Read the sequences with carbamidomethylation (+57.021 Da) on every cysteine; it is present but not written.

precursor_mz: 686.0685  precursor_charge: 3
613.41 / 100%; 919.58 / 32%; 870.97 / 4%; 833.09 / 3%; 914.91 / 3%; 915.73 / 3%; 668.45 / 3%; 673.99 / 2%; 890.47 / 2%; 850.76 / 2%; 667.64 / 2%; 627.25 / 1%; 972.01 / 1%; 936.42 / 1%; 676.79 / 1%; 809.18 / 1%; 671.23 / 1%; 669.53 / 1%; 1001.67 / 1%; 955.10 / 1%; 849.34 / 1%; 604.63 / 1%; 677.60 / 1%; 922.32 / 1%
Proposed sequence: FAPPLIITK(+8)EELDLALEK(+8)
How sure: about even, 60%
Marked peaks: y16+++ (613.41), y15++ (870.97), y16++ (919.58)

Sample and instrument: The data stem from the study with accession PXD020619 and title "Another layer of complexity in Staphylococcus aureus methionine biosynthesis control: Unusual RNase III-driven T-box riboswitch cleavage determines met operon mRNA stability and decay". The specimen is from Staphylococcus aureus subsp. aureus str. Newman. Conditions of this sample: strain: Newman; material: cells; medium: chemically defined medium without methionine; treatment: methionine addition after methionine deprivation; dose: 10 mM methionine. Proteins were proteolysed with trypsin. Fragment masses are of low resolution, good to about 0.5 m/z.